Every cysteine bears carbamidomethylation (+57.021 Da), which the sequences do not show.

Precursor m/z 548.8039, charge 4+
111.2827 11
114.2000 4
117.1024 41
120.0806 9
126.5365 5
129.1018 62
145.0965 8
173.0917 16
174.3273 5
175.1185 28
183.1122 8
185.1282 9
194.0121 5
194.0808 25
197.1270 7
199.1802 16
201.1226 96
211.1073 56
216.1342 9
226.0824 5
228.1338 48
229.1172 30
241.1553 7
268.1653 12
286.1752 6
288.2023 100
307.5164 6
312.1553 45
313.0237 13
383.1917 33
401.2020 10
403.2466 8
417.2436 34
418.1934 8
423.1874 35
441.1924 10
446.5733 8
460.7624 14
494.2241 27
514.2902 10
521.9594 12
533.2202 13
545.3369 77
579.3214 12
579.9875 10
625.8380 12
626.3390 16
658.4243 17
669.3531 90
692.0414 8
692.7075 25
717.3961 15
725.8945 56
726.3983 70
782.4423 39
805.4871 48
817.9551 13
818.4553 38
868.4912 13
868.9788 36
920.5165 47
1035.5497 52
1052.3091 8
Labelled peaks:
ion	m/z
y1 +R	175.1185
y2 +L	288.2023
y3 +E	417.2436
y4 +K	545.3369
y5 +I	658.4243
y6 +F	805.4871
y6++	403.2466
y7 +D	920.5165
y7++	460.7624
y8 +D	1035.5497
y10++ +SK	625.8380
y11++ +S	669.3531
y11+++	446.5733
y12++ +L	725.8945
y13++ +L	782.4423
y13+++	521.9594
y14++ +A	817.9551
y15+++ +T	579.3214
b2 +VQ	228.1338
b2-NH3	211.1073
TA-CO internal	145.0965
TA internal	173.0917
LS-H2O internal	183.1122
AL internal	185.1282
LS internal	201.1226
SK internal	216.1342
DL internal	229.1172
LTA-H2O internal	268.1653
LTA internal	286.1752
DLTA internal	401.2020
SSKD internal	418.1934
Imm-F	120.0806
y10++ 13C	626.3390
y12++ 13C	726.3983
y14++ 13C	818.4553
Proposed peptides:
1. VQDLTALLSSKDDFIKELR via the M+1 peak - strong
Mods: none; Chemical formula: C97H163N25O32; Intensity explained: 69%; Observed mass: 2191.186 Da (M+1 peak); Stretches of unproven order: V1-Q2, D3-L4, S10-K11

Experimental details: Taxonomy: Homo sapiens. Cleavage enzyme: trypsin. Fragmentation method: HCD.